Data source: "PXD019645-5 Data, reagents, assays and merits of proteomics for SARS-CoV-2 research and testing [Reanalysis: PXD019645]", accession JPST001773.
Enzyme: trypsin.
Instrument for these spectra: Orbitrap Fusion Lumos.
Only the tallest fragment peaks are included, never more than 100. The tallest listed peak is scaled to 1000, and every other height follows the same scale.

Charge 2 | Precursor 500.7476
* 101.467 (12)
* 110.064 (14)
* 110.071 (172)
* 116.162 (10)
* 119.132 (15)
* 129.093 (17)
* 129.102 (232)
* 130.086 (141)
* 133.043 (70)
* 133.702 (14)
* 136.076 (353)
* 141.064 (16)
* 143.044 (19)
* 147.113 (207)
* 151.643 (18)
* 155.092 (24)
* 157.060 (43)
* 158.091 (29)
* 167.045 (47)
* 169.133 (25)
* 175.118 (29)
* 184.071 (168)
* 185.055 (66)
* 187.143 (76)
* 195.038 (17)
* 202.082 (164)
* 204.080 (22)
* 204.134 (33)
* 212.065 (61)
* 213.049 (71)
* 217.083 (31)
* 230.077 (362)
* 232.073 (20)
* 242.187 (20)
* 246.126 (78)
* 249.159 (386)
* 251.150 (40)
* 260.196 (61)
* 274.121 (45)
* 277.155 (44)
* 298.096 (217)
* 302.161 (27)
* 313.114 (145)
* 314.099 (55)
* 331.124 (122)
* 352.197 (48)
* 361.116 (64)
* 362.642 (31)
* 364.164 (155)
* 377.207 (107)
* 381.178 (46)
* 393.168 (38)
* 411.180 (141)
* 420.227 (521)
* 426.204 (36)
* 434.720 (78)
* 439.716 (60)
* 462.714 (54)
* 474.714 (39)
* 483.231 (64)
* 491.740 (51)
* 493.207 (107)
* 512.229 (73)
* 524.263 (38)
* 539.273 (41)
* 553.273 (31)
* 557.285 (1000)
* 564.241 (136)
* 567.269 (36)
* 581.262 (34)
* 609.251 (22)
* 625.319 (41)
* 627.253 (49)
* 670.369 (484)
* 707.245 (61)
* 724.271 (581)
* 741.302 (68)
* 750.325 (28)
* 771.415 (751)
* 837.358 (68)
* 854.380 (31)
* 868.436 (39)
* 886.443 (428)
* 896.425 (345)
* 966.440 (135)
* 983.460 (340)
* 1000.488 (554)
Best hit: NDTLHC(cam)LK (prob. 99%)
Mass error: -0.1 ppm
Share of listed intensity explained: 70%
Backbone bonds with an ion: 7 of 7
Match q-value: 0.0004
Residues the ladder does not order: none
Identified fragments:
y1: 147.113
y2: 260.196
y3: 420.227
y4: 557.285
y5: 670.369
y6: 771.415
y7: 886.443
b2: 230.077
b3: 331.124
b5: 581.262
b6: 741.302
b7: 854.380
y1-18: 129.102
y1-17: 130.086
y2-18: 242.187
y4-18: 539.273
y6-18^2+: 377.207
y7-18: 868.436
y7-18^2+: 434.720
b2-18: 212.065
b2-17: 213.049
b3-18: 313.114
b3-17: 314.099
b5-17: 564.241
b6-17: 724.271
b6-17^2+: 362.642
b7-17: 837.358
a2: 202.082
a5: 553.273
precursor-18^2+: 491.740
precursor: 1000.488
internal DT: 217.083
internal C(cam)L-28: 246.126
internal LH: 251.150
internal C(cam)L: 274.121
internal HC(cam): 298.096
internal TLH: 352.197
internal LHC(cam): 411.180
internal TLHC(cam): 512.229
internal LHC(cam)L: 524.263
immonium H: 110.071
immonium C(cam): 133.043